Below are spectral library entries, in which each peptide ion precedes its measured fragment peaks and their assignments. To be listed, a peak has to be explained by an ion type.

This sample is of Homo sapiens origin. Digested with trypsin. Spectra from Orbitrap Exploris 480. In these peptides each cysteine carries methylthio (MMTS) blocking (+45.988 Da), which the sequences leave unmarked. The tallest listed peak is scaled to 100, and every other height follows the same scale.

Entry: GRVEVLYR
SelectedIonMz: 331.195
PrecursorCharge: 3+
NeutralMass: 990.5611
mz: [102.055,136.075,158.092,175.117,197.101,214.130,221.624,229.118,285.205,313.197,321.156,338.183,414.245,442.241,451.267,513.315,541.309,550.336]
height: [9,18,7,37,15,18,6,4,12,18,15,88,22,100,78,13,35,13]
annotation: ["immonium E","immonium Y","y1-NH3","y1","b2-NH3","b2","b4^2","internal-VE","a3","b3","y2-NH3","y2","a4","b4","y3","a5","b5","y4"]
Match confidence: secure, 99%

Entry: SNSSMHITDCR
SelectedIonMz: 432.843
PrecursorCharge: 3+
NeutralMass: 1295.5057
mz: [104.053,110.071,112.088,175.119,185.053,187.144,202.082,215.140,223.156,251.150,269.106,272.089,324.116,356.139,395.673,439.143,443.174,461.192,467.228,504.704,540.190,548.223,596.733,653.273,790.333]
height: [14,43,3,8,16,8,19,4,4,8,9,4,100,5,32,10,9,10,8,5,58,18,24,70,35]
annotation: ["immonium M","immonium H","immonium R-NH3","y1","b2-NH3","internal-IT-CO","b2","internal-IT","internal-HI-CO","internal-HI","internal-MH","b3-NH3","y2","internal-SMH","y6^2","y3","internal-SSMH","y7^2","internal-HITD","y8^2","y4","y9^2","y10-NH3^2","y5","y6"]
Match confidence: secure, 99%

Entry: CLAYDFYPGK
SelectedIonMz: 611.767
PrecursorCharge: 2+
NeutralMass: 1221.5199
mz: [120.081,122.010,136.075,147.113,157.134,185.128,204.133,235.093,263.089,279.097,283.177,301.186,334.126,350.135,426.166,464.250,497.205,726.345,889.411,960.448]
height: [7,3,7,5,1,2,8,100,42,2,4,77,9,6,6,11,6,21,28,43]
annotation: ["immonium F","a1","immonium Y","y1","internal-LA-CO","internal-LA","y2","a2","b2","internal-YD","y3-H2O","y3","b3","internal-AYD","internal-YDF","y4","internal-AYDF","y6","y7","y8"]
Match confidence: secure, 99%

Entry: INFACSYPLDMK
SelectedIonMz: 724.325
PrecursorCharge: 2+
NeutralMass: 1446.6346
mz: [104.052,120.080,136.075,147.113,191.118,200.139,219.112,228.134,234.125,262.119,278.153,308.075,326.171,333.155,358.177,375.206,393.181,429.212,457.212,489.232,585.302,603.317,766.380,853.412,1002.408,1073.445,1220.520]
height: [1,20,19,6,8,11,6,68,13,11,14,2,26,9,2,19,13,4,7,6,8,100,24,25,60,47,34]
annotation: ["immonium M","immonium F","immonium Y","y1","internal-FA-CO","a2","internal-FA","b2","internal-NF-CO","internal-NF","y2","internal-ACS","internal-PLD","internal-NFA","b3-NH3","b3","y3","b4-NH3","internal-PLDM","y4-NH3","y5-H2O","y5","y6","y7","y8","y9","y10"]
Match confidence: secure, 99%